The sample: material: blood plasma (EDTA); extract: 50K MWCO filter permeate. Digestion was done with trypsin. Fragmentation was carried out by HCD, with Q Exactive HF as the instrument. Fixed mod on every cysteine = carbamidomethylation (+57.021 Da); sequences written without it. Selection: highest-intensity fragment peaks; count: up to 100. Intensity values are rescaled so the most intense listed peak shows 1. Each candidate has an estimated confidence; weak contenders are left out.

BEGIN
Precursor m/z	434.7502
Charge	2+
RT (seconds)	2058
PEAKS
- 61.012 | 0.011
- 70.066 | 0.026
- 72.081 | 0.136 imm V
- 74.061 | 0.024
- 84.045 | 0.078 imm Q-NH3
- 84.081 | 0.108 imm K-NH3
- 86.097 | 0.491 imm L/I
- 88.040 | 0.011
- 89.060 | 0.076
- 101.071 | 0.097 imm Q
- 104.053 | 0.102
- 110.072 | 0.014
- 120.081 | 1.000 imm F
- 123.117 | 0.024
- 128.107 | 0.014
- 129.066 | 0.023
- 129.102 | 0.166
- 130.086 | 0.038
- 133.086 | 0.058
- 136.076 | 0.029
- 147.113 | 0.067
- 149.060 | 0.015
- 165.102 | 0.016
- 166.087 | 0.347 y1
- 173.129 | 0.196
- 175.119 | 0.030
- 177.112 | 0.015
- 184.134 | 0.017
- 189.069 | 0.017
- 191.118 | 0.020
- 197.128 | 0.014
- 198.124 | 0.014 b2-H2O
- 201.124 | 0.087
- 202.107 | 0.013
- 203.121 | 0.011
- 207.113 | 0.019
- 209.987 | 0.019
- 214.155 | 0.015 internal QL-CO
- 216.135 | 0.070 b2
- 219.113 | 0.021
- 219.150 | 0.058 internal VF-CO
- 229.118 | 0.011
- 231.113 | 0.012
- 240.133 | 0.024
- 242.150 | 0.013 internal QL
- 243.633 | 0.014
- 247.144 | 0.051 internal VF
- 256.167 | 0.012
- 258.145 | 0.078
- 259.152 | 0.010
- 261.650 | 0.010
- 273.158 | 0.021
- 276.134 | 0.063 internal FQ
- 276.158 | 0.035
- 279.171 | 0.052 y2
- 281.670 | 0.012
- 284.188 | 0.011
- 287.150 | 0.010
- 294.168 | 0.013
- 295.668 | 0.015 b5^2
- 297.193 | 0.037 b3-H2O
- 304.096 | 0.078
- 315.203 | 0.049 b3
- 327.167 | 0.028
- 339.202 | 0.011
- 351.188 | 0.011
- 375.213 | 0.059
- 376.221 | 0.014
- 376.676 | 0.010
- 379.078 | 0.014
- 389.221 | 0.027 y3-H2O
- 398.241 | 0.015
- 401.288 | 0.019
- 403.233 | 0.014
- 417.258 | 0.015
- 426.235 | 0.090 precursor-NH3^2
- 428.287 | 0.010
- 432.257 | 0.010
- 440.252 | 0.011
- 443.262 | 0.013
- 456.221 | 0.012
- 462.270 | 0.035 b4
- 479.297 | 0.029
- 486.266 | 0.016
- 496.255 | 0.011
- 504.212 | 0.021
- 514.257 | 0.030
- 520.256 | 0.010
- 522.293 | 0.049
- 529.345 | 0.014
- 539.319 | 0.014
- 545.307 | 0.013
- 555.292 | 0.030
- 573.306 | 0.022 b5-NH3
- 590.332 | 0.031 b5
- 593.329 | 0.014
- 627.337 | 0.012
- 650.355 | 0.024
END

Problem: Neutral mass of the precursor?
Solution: By the relation M = (m/z − 1.00728) × 2, M is 867.486 Da.

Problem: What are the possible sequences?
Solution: SKVFQLF
Estimated confidence: 85%

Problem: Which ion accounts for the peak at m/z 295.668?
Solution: m/z 295.668 is labelled b5^2, which refers to the first 5 residues (SKVFQ), charge 2+.

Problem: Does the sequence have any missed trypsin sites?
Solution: missed=1; after K2.

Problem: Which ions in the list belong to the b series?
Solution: b2, b3, b4 and b5.

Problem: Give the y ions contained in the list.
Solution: y1 and y2.